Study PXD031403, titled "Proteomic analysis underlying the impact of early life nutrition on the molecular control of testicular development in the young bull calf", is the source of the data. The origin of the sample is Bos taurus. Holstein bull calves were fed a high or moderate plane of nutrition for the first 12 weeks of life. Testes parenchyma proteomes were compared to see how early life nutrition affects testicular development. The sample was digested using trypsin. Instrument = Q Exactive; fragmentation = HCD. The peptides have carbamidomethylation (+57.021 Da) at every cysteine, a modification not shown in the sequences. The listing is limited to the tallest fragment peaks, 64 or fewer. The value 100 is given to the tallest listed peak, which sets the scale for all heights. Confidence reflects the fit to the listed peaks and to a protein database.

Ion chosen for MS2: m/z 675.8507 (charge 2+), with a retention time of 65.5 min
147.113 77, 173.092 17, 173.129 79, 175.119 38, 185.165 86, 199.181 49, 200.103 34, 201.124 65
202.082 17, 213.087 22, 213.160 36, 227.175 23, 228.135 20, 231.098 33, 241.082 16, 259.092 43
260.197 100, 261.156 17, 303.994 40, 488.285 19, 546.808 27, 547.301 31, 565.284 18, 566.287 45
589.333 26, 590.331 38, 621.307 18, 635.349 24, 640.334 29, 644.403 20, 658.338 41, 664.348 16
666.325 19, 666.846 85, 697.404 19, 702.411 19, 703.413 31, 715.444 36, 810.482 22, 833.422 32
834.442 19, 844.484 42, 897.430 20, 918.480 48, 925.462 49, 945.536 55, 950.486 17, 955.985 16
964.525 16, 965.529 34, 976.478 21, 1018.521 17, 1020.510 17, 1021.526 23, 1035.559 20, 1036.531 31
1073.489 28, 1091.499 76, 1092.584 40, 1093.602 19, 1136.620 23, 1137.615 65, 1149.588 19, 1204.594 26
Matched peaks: {"y1 +K": 147.11, "y2 +L": 260.20, "y5 +LRD": 644.40, "y6 +A": 715.44, "y7 +E": 844.48, "y8 +T": 945.54, "y9 +F": 1092.58, "y9^2": 546.81, "b2 +EE": 259.09, "b8": 976.48, "b9 +D": 1091.50, "b10 +L": 1204.59, "b2-H2O": 241.08, "b9-H2O": 1073.49, "a2": 231.10, "precursor-H2O^2": 666.85}
Plausible peptides:
1. EEFTEALRDLK [secure]
Chemical formula: C59H95N15O21
Calculated mass: 1349.6827 Da
Error: +3.1 ppm
Intensity explained: 33%
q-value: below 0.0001
Protein match: Tripeptidyl-peptidase 2 (TPP2, A5PK39)
Species: Bos taurus